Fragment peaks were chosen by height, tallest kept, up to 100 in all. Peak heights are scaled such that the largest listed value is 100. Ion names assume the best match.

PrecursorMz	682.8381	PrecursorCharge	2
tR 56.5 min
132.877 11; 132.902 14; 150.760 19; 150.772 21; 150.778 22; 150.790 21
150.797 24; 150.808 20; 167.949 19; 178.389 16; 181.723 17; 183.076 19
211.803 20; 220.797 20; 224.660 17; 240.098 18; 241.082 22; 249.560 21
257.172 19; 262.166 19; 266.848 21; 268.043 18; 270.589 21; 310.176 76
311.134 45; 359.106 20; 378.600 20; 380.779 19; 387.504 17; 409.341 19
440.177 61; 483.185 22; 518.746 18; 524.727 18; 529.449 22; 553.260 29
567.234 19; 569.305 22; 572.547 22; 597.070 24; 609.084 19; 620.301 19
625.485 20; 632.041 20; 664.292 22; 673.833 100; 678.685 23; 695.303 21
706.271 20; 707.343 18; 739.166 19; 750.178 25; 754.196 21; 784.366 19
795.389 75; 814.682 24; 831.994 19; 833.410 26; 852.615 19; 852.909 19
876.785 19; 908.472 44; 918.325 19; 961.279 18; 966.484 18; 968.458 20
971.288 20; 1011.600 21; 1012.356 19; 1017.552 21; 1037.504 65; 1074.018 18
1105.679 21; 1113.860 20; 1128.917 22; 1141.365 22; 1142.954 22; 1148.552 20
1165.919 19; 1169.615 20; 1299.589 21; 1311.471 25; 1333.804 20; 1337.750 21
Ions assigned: y2 +YK 310.18, y6 795.39, y7 +L 908.47, y8 +E 1037.50, y5-H2O 664.29, y9-NH3 1148.55, b2-NH3 183.08, b3-NH3 311.13, b4-NH3 440.18, b5-NH3 553.26, precursor-H2O++ 673.83
Leading candidate: QAQELLQEDYK (fairly confident, 90%)
Modified residues: none; Elemental formula: C59H93N15O22; Mass error: -0.2 ppm; Intensity explained: 28%; Species: Chlamydomonas reinhardtii; Neutral mass: 1363.662 Da; Order not fixed by the main ion series: Q1-Q3, L6-D9, Y10-K11

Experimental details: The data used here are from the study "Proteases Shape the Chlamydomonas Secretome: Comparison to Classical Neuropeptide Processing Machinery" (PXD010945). The sample was obtained from Chlamydomonas reinhardtii. Conditions of this sample: material: soluble secretome of mating gametes; extract: SDS-PAGE gel slice, tryptic digest. Proteins were digested with trypsin. The instrument was Orbitrap Fusion.